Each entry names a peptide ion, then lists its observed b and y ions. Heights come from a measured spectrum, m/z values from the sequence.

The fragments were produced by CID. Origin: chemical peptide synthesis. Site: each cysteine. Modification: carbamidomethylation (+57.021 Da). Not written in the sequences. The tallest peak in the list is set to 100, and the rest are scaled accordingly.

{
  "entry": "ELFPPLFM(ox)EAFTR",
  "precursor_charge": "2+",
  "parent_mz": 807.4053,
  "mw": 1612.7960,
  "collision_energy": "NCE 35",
  "mzs": [564.281,612.808,686.342,770.350,917.419,1127.555,1224.608],
  "intensities": [1,100,16,2,5,4,13],
  "assignment": ["y9++","y10++","y11++","y6","y7","y9","y10"]
}

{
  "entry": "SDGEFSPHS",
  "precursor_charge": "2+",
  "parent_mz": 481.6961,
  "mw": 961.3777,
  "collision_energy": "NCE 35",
  "mzs": [203.066,243.109,260.088,340.162,352.156,380.667,389.130,427.194,429.175,438.180,536.199,574.262,623.231,703.305,760.326,875.353],
  "intensities": [18,12,4,17,1,7,39,63,16,8,23,100,9,5,52,1],
  "assignment": ["b2","y2","b3","y3","y6++","y7++","b4","y4","b8++","y8++","b5","y5","b6","y6","y7","y8"]
}

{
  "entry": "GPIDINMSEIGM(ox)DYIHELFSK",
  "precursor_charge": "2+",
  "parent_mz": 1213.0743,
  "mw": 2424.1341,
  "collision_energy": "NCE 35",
  "mzs": [381.213,383.193,494.297,496.277,610.320,623.340,741.360,760.399,828.392,842.898,873.483,908.418,957.435,965.440,966.429,1021.982,1022.971,1036.546,1070.519,1079.495,1096.506,1127.540,1136.037,1140.022,1151.573,1184.564,1274.576,1298.609,1355.630,1389.603,1468.714,1552.666,1597.757,1665.750,1684.789,1802.809,1815.829,1929.872,1931.851],
  "intensities": [7,5,12,5,2,12,7,36,2,5,10,2,19,12,5,40,5,36,29,33,7,5,5,10,17,5,5,12,100,17,38,2,17,12,43,12,14,21,14],
  "assignment": ["y3","b4","y4","b5","b6","y5","b7","y6","b8","y14++","y7","y15++","b9","y16++","b17++","y17++","b18++","y8","b10","y18++","b19++","b11","y19++","b20++","y9","y20++","b12","y10","y11","b13","y12","b14","y13","b15","y14","b16","y15","y16","b17"]
}

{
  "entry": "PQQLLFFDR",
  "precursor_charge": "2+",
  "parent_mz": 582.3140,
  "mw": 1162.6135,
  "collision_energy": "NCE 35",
  "mzs": [175.119,226.119,290.146,354.177,405.729,437.214,467.261,469.758,533.788,697.367,727.414,810.451,874.482,938.509,989.509,1066.568],
  "intensities": [5,28,5,30,1,24,24,9,6,47,9,48,7,100,10,6],
  "assignment": ["y1","b2","y2","b3","y6++","y3","b4","y7++","y8++","y5","b6","y6","b7","y7","b8","y8"]
}

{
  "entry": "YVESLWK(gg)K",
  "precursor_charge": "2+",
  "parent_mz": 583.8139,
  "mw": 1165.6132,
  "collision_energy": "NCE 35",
  "mzs": [263.139,389.251,392.182,452.748,479.214,502.282,575.330,592.298,688.414,775.446,778.377,904.489,1003.557,1020.515],
  "intensities": [32,15,11,7,6,7,76,3,17,47,4,100,3,11],
  "assignment": ["b2","y2","b3","y6++","b4","y7++","y3","b5","y4","y5","b6","y6","y7","b7"]
}

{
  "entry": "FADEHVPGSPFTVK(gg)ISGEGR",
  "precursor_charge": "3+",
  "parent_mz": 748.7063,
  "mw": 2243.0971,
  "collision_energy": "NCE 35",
  "mzs": [219.113,232.140,300.624,309.664,334.140,361.183,398.685,418.204,427.196,430.733,463.182,470.712,480.267,505.237,519.238,530.791,592.772,600.241,604.325,618.321,643.296,652.852,692.830,696.367,699.310,724.878,773.405,796.362,813.899,822.939,853.384,860.458,870.441,891.468,913.957,940.416,942.468,955.990,959.527,1006.989,1013.503,1035.500,1037.469,1049.022,1060.575,1184.537,1207.643,1285.585,1304.696,1384.653,1545.802],
  "intensities": [1,10,2,2,2,5,4,24,2,18,4,5,10,69,4,10,5,17,5,78,26,23,17,12,100,6,84,8,17,27,7,59,14,23,16,22,8,5,18,11,22,3,1,6,12,15,2,7,2,17,1],
  "assignment": ["b2","y2","b5++","y6++","b3","y3","b7++","y4","b8++","y7++","b4","b9++","y8++","y5","b10++","y9++","b11++","b5","y10++","y6","b12++","y11++","b13++","y12++","b6","y13++","y14++","b7","b14++","y15++","b8","y7","b15++","y16++","b16++","b9","b17++","y17++","y8","b18++","y18++","b19++","b10","y19++","y9","b11","y10","b12","y11","b13","y14"]
}

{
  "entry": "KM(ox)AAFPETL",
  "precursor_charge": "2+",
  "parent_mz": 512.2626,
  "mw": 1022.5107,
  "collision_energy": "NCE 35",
  "mzs": [233.150,331.670,347.175,362.192,396.191,418.212,446.715,459.245,565.280,606.313,662.333,677.350,791.376,892.423],
  "intensities": [18,1,2,1,4,16,77,93,100,15,2,2,35,14],
  "assignment": ["y2","b6++","b3","y3","b7++","b4","b8++","y4","b5","y5","b6","y6","b7","b8"]
}

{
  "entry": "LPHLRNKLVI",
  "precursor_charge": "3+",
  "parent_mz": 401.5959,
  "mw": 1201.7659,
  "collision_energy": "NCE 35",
  "mzs": [132.102,211.144,231.170,348.203,371.750,428.292,430.267,486.809,496.822,536.343,545.348],
  "intensities": [3,5,1,6,2,5,2,3,30,14,100],
  "assignment": ["y1","b2","y2","b3","y6++","y7++","b7++","b8++","y8++","b9++","y9++"]
}